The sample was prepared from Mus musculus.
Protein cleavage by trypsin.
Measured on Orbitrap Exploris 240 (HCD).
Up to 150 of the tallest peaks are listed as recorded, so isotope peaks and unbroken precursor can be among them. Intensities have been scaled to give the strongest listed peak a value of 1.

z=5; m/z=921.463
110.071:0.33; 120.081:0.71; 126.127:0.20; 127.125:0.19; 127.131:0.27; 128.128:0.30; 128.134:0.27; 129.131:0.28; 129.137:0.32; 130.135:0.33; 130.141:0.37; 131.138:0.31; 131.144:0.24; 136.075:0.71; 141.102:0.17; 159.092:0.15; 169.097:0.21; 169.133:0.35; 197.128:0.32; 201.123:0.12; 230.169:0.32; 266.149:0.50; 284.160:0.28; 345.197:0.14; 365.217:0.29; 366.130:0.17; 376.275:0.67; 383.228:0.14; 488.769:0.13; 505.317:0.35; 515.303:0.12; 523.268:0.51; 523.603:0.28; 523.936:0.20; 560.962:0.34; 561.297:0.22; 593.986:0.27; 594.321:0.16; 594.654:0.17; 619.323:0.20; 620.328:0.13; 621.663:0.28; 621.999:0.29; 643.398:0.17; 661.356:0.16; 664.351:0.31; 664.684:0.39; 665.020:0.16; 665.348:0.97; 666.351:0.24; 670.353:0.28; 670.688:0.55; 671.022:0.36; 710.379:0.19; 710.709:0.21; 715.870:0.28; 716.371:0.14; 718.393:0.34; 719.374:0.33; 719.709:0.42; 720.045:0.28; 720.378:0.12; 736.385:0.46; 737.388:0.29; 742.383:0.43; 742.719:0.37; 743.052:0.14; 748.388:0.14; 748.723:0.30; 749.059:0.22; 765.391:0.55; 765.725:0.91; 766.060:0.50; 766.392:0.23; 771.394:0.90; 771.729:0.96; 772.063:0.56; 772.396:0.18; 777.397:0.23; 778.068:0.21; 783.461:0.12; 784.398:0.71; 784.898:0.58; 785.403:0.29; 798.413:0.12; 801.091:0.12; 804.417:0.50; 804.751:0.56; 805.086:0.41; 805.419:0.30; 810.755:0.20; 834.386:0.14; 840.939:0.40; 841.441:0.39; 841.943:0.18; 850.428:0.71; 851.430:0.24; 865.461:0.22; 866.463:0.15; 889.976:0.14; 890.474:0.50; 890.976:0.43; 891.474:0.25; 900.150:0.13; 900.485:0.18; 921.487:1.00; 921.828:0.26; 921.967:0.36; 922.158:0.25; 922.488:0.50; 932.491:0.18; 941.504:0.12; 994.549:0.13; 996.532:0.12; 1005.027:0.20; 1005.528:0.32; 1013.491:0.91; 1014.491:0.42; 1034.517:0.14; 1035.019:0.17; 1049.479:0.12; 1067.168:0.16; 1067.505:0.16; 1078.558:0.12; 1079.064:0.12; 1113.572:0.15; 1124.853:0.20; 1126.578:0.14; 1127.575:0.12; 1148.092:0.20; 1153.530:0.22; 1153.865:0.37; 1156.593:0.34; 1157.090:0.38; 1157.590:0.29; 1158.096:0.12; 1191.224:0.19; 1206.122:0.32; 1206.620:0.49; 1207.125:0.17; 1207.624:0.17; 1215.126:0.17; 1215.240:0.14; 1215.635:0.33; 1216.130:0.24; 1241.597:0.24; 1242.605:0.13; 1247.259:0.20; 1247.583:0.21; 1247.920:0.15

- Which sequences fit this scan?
  [TMT6plex]-DHEK[TMT6plex]DAFEHIVTQFSSVPVSVVSDSYDIYNAC[Carbamidomethyl]EK[TMT6plex] (0.99)

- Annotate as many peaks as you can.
  m/z 376.275: y1
m/z 505.317: y2
m/z 665.348: y3
m/z 736.385: y4
m/z 850.428: y5
m/z 1013.491: y6
m/z 1126.578: y7
m/z 1241.597: y8
m/z 345.197: b1
m/z 715.870: b8(2+)
m/z 784.398: b9(2+)
m/z 523.268: b9(3+)
m/z 840.939: b10(2+)
m/z 560.962: b10(3+)
m/z 890.474: b11(2+)
m/z 593.986: b11(3+)
m/z 1005.027: b13(2+)
m/z 670.353: b13(3+)
m/z 1078.558: b14(2+)
m/z 719.374: b14(3+)
m/z 748.388: b15(3+)
m/z 777.397: b16(3+)
m/z 1215.126: b17(2+)
m/z 932.491: b12-NH3(2+)
m/z 1113.572: b15-NH3(2+)
m/z 1156.593: b16-H2O(2+)
m/z 1206.122: b17-H2O(2+)
m/z 169.133: internal VP-CO
m/z 197.128: internal VP
m/z 201.123: internal VT
m/z 266.149: internal SVP-H2O
m/z 284.160: internal SVP
m/z 366.130: internal DSY
m/z 383.228: internal SVPV
m/z 110.071: Imm-H
m/z 120.081: Imm-F
m/z 136.075: Imm-Y
m/z 230.169: whole tag
m/z 126.127: reporter ion
m/z 127.125: reporter ion
m/z 127.131: reporter ion
m/z 128.128: reporter ion
m/z 128.134: reporter ion
m/z 129.131: reporter ion
m/z 129.137: reporter ion
m/z 130.135: reporter ion
m/z 130.141: reporter ion
m/z 131.138: reporter ion
m/z 131.144: reporter ion
m/z 523.603: b9(3+) iso1
m/z 523.936: b9(3+) iso2
m/z 561.297: b10(3+) iso1
m/z 594.321: b11(3+) iso1
m/z 594.654: b11(3+) iso2
m/z 666.351: y3 iso1
m/z 670.688: b13(3+) iso1
m/z 671.022: b13(3+) iso2
m/z 716.371: b8(2+) iso1
m/z 719.709: b14(3+) iso1
m/z 720.045: b14(3+) iso2
m/z 720.378: b14(3+) iso3
m/z 737.388: y4 iso1
m/z 748.723: b15(3+) iso1
m/z 749.059: b15(3+) iso2
m/z 784.898: b9(2+) iso1
m/z 785.403: b9(2+) iso2
m/z 841.441: b10(2+) iso1
m/z 841.943: b10(2+) iso2
m/z 851.430: y5 iso1
m/z 890.976: b11(2+) iso1
m/z 891.474: b11(2+) iso2
m/z 1005.528: b13(2+) iso1
m/z 1014.491: y6 iso1
m/z 1079.064: b14(2+) iso1
m/z 1127.575: y7 iso1
m/z 1157.090: b16-H2O(2+) iso1
m/z 1157.590: b16-H2O(2+) iso2
m/z 1158.096: b16-H2O(2+) iso3
m/z 1206.620: b17-H2O(2+) iso1
m/z 1207.125: b17-H2O(2+) iso2
m/z 1207.624: b17-H2O(2+) iso3
m/z 1215.635: b17(2+) iso1
m/z 1216.130: b17(2+) iso2
m/z 1242.605: y8 iso1